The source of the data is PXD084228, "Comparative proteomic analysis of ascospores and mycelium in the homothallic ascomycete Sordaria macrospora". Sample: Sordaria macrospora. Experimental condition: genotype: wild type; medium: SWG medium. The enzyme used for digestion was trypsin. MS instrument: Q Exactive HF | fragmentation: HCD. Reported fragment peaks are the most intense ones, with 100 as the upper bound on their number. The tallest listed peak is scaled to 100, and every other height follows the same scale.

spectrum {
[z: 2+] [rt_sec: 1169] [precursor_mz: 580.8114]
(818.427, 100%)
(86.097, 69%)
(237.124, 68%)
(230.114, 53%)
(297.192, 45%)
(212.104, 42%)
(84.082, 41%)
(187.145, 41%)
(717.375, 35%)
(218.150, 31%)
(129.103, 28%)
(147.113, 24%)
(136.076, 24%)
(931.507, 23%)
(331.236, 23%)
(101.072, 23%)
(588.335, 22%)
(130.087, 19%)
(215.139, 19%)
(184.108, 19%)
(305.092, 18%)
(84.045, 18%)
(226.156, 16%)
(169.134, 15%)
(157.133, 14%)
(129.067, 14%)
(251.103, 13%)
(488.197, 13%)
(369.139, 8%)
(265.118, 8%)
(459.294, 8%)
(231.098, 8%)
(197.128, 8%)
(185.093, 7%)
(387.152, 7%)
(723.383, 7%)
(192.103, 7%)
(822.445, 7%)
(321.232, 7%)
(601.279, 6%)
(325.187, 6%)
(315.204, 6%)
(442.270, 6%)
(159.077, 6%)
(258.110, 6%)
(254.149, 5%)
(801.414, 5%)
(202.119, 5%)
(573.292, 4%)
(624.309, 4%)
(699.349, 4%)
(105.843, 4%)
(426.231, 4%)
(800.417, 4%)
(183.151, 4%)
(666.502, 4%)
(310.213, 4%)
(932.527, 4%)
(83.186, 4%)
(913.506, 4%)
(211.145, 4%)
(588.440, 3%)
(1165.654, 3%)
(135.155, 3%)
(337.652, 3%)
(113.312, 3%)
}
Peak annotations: 84.05: imm(E-H2O); 84.08: imm(K-NH3); 86.10: imm(L/I); 101.07: a2; 129.07: b2; 129.10: y1-H2O; 130.09: y1-NH3; 147.11: y1; 159.08: GT internal; 187.15: TL-CO internal; 197.13: TL-H2O internal; 202.12: a3; 212.10: b3-H2O; 215.14: TL internal; 218.15: y2; 230.11: b3; 231.10: TE internal; 258.11: EQ internal; 325.19: b4-H2O; 331.24: y3; 369.14: EEQ-H2O internal; 387.15: EEQ internal; 426.23: b5-H2O; 442.27: y4-NH3; 459.29: y4; 488.20: TEEQ internal; 573.29: b6; 588.34: y5; 717.38: y6; 800.42: y7-H2O; 818.43: y7; 913.51: y8-H2O; 931.51: y8
Assignment: AGTLTEEQLAK
Chance of being right: 0.99
Monoisotopic mass: 1159.6085 Da
Precursor mass error: -0.2 ppm
Matched intensity: 67%
From protein: V-type proton ATPase subunit H (SMACR_04272, A0A8S9A232)
Position in protein: 29-39
Taxon: Sordaria macrospora
Observed mass: 1159.608 Da
Stretches of unproven order: A1-G2